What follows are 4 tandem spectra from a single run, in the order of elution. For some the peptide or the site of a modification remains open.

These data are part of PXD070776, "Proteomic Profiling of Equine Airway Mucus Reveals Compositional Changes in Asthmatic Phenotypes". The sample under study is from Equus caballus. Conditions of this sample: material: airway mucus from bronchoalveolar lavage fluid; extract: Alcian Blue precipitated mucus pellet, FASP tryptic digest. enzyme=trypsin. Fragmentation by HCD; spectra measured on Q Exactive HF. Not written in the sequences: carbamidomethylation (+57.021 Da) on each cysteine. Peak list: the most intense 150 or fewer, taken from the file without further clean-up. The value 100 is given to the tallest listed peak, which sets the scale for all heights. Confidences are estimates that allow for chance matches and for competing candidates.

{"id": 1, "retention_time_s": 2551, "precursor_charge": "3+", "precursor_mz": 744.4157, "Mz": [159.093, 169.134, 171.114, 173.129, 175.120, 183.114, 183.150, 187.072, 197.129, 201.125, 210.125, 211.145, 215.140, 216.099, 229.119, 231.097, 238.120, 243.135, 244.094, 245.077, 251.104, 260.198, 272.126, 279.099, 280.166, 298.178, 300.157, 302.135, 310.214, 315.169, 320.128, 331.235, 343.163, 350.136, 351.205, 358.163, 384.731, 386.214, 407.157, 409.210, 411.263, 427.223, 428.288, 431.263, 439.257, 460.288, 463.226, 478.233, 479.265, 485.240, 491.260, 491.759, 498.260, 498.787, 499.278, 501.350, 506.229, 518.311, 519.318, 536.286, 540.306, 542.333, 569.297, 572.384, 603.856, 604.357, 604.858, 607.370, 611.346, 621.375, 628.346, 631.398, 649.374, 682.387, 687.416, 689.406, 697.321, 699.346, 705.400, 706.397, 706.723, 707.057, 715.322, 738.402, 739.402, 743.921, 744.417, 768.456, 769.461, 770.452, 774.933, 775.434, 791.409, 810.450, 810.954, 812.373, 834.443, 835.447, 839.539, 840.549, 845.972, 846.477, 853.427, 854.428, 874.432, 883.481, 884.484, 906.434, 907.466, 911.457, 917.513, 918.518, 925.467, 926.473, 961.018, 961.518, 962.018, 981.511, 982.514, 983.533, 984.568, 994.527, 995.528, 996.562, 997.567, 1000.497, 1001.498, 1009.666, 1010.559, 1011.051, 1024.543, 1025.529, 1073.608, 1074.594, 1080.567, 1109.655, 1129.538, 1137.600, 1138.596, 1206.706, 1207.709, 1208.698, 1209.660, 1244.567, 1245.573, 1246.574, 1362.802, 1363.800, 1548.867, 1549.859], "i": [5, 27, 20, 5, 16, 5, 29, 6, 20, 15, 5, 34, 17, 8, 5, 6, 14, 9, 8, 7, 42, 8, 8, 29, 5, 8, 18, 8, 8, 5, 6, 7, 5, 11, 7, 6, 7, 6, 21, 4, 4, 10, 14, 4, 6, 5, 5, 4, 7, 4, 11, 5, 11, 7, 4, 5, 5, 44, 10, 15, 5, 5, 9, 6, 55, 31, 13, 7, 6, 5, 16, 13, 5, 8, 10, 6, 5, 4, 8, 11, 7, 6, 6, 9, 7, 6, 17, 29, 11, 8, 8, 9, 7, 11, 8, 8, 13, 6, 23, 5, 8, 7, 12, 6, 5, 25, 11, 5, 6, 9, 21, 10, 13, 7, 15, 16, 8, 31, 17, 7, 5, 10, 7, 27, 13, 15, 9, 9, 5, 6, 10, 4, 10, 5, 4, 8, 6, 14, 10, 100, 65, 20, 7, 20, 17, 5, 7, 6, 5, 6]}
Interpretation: IPVTEAAGEGVPILDHLPFVR picked at isotope +1 [confident]
Molecular formula: C103H164N26O29
Explained intensity: 47%
Peak annotations: 175.12 (y1); 183.15 (a2); 211.15 (b2); 244.09 (internal GEG); 272.13 (internal EAA); 280.17 (internal PVT-18); 298.18 (internal PVT); 302.14 (internal TEA); 310.21 (b3); 343.16 (internal GEGV); 384.73 (y6^2); 411.26 (b4); 427.22 (internal PVTE); 439.26 (internal PILD); 479.27 (internal ILDH); 498.26 (internal PVTEA); 498.79 (y8^2); 518.31 (y4); 519.32 (y4 M+1); 540.31 (b5); 569.30 (internal PVTEAA); 603.86 (y10^2); 604.36 (y10^2 M+1); 604.86 (y10^2 M+2); 611.35 (b6); 631.40 (y5); 682.39 (b7); 689.41 (internal PILDHL); 738.40 (precursor-17^3); 768.46 (y6); 769.46 (y6 M+1); 774.93 (y14^2); 775.43 (y14^2 M+1); 810.45 (y15^2); 810.95 (y15^2 M+1); 845.97 (y16^2); 846.48 (y16^2 M+1); 883.48 (y7); 884.48 (y7 M+1); 925.47 (b10); 926.47 (b10 M+1); 961.02 (y18^2); 961.52 (y18^2 M+1); 962.02 (y18^2 M+2); 996.56 (y8); 997.57 (y8 M+1); 1010.56 (y19^2); 1024.54 (b11); 1109.66 (y9); 1206.71 (y10); 1207.71 (y10 M+1); 1362.80 (y12); 1363.80 (y12 M+1); 1548.87 (y14); 1549.86 (y14 M+1)

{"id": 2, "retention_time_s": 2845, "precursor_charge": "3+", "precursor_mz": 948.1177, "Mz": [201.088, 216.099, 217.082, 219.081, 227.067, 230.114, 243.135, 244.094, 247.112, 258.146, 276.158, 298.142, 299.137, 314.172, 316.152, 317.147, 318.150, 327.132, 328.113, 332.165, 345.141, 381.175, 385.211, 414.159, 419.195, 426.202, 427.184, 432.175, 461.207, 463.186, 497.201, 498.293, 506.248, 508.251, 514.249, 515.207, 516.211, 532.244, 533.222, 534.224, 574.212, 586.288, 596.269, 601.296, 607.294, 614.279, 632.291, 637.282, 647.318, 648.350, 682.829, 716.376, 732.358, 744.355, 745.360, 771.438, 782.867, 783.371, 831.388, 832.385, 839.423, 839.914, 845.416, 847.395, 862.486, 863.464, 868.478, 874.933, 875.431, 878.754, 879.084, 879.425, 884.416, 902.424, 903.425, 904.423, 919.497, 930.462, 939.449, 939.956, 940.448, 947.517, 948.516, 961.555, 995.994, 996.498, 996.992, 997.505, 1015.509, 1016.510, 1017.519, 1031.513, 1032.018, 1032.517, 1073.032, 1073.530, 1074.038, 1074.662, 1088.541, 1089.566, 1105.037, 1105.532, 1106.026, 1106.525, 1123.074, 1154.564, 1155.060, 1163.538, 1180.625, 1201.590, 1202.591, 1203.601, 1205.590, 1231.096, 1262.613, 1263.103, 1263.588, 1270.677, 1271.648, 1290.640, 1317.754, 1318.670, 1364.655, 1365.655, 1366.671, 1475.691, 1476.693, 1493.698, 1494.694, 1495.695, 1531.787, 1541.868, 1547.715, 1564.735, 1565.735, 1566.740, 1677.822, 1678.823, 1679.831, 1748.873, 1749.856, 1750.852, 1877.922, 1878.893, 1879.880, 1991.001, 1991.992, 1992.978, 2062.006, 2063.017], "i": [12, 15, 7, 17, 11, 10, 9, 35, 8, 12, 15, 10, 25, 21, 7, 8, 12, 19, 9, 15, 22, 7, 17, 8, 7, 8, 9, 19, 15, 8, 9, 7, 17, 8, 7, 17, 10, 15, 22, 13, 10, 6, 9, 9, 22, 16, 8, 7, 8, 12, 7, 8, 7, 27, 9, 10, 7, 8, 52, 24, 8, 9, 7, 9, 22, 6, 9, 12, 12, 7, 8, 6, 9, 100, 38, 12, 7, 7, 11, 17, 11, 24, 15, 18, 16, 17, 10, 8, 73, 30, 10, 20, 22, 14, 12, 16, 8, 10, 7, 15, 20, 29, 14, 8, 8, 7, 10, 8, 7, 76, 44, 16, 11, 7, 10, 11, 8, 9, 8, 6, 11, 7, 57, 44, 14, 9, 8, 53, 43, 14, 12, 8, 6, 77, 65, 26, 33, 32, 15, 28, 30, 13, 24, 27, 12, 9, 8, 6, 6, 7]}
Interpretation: STQDTVM[Oxidation]ALEALAEYWIASHTTEEK picked at isotope +2 [confident]
Molecular formula: C123H190N30O45S
Explained intensity: 76%
Peak annotations: 201.09 (internal EA); 216.10 (internal QD-28); 217.08 (internal DT); 219.08 (internal M[Oxidation]A); 230.11 (internal TQ); 243.14 (internal LE); 244.09 (internal QD); 247.11 (internal VM[Oxidation]); 258.15 (y2-18); 276.16 (y2); 298.14 (internal DTV-18); 299.14 (b3-18); 314.17 (internal ALE); 316.15 (internal DTV); 317.15 (b3); 318.15 (internal VM[Oxidation]A); 327.13 (internal TQD-18); 332.17 (internal M[Oxidation]AL); 345.14 (internal TQD); 385.21 (internal ALEA); 414.16 (b4-18); 419.20 (internal TVM[Oxidation]A); 432.18 (b4); 461.21 (internal M[Oxidation]ALE); 463.19 (internal DTVM[Oxidation]); 506.25 (y4); 515.21 (b5-18); 516.21 (b5-18 M+1); 533.22 (b5); 534.22 (b5 M+1); 601.30 (y10^2); 607.29 (y5); 614.28 (b6-18); 632.29 (b6); 682.83 (y11^2); 744.36 (y6); 745.36 (y6 M+1); 782.87 (y13^2); 783.37 (y13^2 M+1); 831.39 (y7); 832.39 (y7 M+1); 839.42 (y14^2); 874.93 (y15^2); 875.43 (y15^2 M+1); 884.42 (y8-18); 902.42 (y8); 903.43 (y8 M+1); 904.42 (y8 M+2); 939.45 (y16^2); 939.96 (y16^2 M+1); 995.99 (y17^2); 996.50 (y17^2 M+1); 996.99 (y17^2 M+2); 1015.51 (y9); 1016.51 (y9 M+1); 1017.52 (y9 M+2); 1031.51 (y18^2); 1032.02 (y18^2 M+1); 1032.52 (y18^2 M+2); 1073.03 (y19-64^2); 1073.53 (y19-64^2 M+1); 1074.04 (y19-64^2 M+2); 1105.04 (y19^2); 1105.53 (y19^2 M+1); 1106.03 (y19^2 M+2); 1106.53 (y19^2 M+3); 1154.56 (y20^2); 1155.06 (y20^2 M+1); 1163.54 (b11); 1201.59 (y10); 1202.59 (y10 M+1); 1203.60 (y10 M+2); 1262.61 (y22^2); 1364.66 (y11); 1365.66 (y11 M+1); 1475.69 (y12-18); 1476.69 (y12-18 M+1); 1493.70 (y12); 1494.69 (y12 M+1); 1495.70 (y12 M+2); 1547.72 (y13-17); 1564.74 (y13); 1565.74 (y13 M+1); 1566.74 (y13 M+2); 1677.82 (y14); 1678.82 (y14 M+1); 1679.83 (y14 M+2); 1748.87 (y15); 1991.00 (y17); 1991.99 (y17 M+1); 1992.98 (y17 M+2); 2062.01 (y18); 2063.02 (y18 M+1)

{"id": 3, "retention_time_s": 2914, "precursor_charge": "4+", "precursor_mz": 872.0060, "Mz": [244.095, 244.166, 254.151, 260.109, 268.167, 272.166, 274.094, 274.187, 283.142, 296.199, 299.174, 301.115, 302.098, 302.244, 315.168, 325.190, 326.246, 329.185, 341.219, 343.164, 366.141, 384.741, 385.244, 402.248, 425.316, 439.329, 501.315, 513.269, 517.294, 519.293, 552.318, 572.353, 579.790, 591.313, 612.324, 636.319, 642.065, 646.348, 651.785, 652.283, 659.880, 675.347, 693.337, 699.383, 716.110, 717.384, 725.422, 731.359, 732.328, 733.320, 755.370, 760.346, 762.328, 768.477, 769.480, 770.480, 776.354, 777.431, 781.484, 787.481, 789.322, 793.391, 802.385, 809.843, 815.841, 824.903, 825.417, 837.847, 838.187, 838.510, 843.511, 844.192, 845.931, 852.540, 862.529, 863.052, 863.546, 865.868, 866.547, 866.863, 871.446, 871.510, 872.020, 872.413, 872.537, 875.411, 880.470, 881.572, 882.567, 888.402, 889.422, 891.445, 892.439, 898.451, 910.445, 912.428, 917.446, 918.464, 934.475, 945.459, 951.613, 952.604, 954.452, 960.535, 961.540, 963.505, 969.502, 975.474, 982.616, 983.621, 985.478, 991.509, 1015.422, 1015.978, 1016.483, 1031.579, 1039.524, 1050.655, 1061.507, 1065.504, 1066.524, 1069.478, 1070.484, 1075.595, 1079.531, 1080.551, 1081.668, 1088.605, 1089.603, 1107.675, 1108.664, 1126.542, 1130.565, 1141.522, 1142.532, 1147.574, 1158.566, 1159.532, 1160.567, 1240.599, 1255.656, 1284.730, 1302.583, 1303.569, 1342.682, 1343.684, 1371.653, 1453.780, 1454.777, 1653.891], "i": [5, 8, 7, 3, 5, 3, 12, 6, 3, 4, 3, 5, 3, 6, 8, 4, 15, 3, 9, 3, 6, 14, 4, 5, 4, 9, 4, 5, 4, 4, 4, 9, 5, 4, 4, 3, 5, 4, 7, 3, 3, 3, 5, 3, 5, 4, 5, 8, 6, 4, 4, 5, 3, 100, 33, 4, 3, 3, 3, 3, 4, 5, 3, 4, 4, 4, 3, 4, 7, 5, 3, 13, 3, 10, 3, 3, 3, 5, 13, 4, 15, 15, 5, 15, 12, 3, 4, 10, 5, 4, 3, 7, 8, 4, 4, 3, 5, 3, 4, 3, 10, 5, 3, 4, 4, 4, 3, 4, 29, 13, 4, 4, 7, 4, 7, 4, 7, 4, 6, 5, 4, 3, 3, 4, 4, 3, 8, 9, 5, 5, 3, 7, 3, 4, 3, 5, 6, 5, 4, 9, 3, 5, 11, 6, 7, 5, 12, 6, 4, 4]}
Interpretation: LLVIVADQVVGLTQGPQVTVDGEAVTLPVAVGAVR picked at isotope +1 [probable]
Molecular formula: C156H267N41O48
Explained intensity: 33%
Peak annotations: 268.17 (internal PVA); 274.19 (y2); 283.14 (internal QGP); 299.17 (internal AVGA); 302.10 (internal DGE); 325.19 (internal PQV); 326.25 (b3); 329.19 (internal QVT); 343.16 (internal DQV); 384.74 (y8^2); 385.24 (internal AVTL); 402.25 (y4); 425.32 (internal LVIV); 439.33 (b4); 501.32 (y5); 572.35 (y6); 768.48 (y8); 769.48 (y8 M+1); 770.48 (y8 M+2); 881.57 (y9); 982.62 (y10); 983.62 (y10 M+1); 1050.66 (b10); 1081.67 (y11); 1107.68 (b11); 1453.78 (y15); 1454.78 (y15 M+1); 1653.89 (y17)

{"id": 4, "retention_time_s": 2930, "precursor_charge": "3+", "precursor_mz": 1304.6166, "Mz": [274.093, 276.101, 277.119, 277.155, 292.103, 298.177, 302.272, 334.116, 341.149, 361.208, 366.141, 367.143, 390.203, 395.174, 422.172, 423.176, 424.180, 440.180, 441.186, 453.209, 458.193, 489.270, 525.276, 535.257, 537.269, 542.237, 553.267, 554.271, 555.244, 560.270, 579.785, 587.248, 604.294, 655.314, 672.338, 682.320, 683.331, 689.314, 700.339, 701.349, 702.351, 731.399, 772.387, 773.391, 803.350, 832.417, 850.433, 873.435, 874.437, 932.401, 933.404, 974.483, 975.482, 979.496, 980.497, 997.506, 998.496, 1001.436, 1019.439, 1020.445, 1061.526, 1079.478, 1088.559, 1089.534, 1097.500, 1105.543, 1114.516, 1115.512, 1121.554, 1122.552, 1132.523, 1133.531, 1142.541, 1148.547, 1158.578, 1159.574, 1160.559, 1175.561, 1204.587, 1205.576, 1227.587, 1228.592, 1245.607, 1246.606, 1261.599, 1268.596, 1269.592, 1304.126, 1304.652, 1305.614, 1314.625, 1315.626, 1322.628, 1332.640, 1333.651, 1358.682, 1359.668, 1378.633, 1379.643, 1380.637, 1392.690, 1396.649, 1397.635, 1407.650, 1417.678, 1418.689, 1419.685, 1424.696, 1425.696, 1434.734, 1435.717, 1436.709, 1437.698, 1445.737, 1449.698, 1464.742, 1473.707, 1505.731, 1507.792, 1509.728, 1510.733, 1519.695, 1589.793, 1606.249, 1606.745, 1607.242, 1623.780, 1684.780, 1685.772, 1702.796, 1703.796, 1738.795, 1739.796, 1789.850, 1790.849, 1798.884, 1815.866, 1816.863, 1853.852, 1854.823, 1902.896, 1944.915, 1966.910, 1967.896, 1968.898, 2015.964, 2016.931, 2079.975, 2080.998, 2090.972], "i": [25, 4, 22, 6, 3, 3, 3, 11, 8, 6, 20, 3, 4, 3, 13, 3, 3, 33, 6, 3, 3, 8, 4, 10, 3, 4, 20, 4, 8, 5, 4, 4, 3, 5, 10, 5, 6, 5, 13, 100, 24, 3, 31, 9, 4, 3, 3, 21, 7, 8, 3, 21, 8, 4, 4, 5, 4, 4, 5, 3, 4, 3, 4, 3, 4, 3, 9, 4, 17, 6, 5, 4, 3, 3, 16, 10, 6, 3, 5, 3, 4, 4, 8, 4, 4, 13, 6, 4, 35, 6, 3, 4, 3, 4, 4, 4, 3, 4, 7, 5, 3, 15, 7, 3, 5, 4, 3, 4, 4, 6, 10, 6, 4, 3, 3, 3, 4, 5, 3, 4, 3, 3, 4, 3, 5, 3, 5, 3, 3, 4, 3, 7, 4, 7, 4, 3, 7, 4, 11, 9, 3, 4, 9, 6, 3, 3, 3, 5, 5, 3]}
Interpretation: EFYLFPTVFDEN[Deamidated]ESLLLDDNIQM[Oxidation]FTTAPDQVDK [possible]; alternatively EFYLFPTVFDENESLLLDDNIQM[Oxidation]FTTAPDQVDK picked at isotope +1 [possible]
Deamidation and a 13C precursor both add about 1 Da.
Peak annotations (first sequence): 276.10 (internal QM[Oxidation]); 277.12 (b2); 277.16 (internal YL); 298.18 (internal PTV); 341.15 (internal PDQ); 361.21 (y3); 422.17 (b3-18); 423.18 (b3-18 M+1); 440.18 (b3); 441.19 (b3 M+1); 458.19 (internal LDDN); 489.27 (y4); 525.28 (a4); 535.26 (b4-18); 553.27 (b4); 554.27 (b4 M+1); 555.24 (internal PDQVD); 560.27 (internal PTVFD); 604.29 (y5); 672.34 (a5); 682.32 (b5-18); 683.33 (y6-18); 689.31 (internal PTVFDE); 700.34 (b5); 701.35 (y6); 702.35 (y6 M+1); 772.39 (y7); 773.39 (y7 M+1); 873.44 (y8); 874.44 (y8 M+1); 974.48 (y9); 975.48 (y9 M+1); 979.50 (b8-18); 980.50 (b8-18 M+1); 997.51 (b8); 1121.55 (y10); 1122.55 (y10 M+1); 1204.59 (y11-64); 1261.60 (y32^3); 1268.60 (y11); 1269.59 (y11 M+1); 1332.64 (y12-64); 1333.65 (y12-64 M+1); 1378.63 (y12-18); 1379.64 (y12-17); 1380.64 (y12-17 M+1); 1396.65 (y12); 1445.74 (y13-64); 1509.73 (y13); 1510.73 (y13 M+1); 1623.78 (y14); 1738.80 (y15); 1739.80 (y15 M+1); 1853.85 (y16); 1966.91 (y17); 1967.90 (y17 M+1); 1968.90 (y17 M+2); 2079.98 (y18)